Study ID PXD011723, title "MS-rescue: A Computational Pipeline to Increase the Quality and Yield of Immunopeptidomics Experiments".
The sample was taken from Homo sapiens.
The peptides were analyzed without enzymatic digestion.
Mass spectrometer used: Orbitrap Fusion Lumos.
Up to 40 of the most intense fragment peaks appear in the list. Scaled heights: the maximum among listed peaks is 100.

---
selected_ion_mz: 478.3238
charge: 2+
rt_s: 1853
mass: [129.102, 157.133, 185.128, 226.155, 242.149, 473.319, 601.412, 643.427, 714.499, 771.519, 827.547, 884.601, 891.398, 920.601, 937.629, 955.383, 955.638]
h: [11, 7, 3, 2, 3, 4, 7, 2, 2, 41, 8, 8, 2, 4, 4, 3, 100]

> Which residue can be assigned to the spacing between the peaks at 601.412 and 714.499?
Difference 113.087, in line with leucine or isoleucine (L/I) (residue mass 113.084).

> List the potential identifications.
AIGLKLRGK (secure, 99%)

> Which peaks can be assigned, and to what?
473.319 y(4), 601.412 y(5), 714.499 y(6), 771.519 y(7), 884.601 y(8), 185.128 b(2), 242.149 b(3), 129.102 y(1)-18, 157.133 a(2), 955.638 prec

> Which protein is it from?
Endothelial differentiation-related factor 1 (EDF1, O60869), residues 127 to 135.

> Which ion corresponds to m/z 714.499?
Peak m/z 714.499 -> y(6): the last 6 residues (LKLRGK), charge 1+.

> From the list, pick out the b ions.
b2 and b3.

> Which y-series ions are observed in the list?
y4, y5, y6, y7 and y8.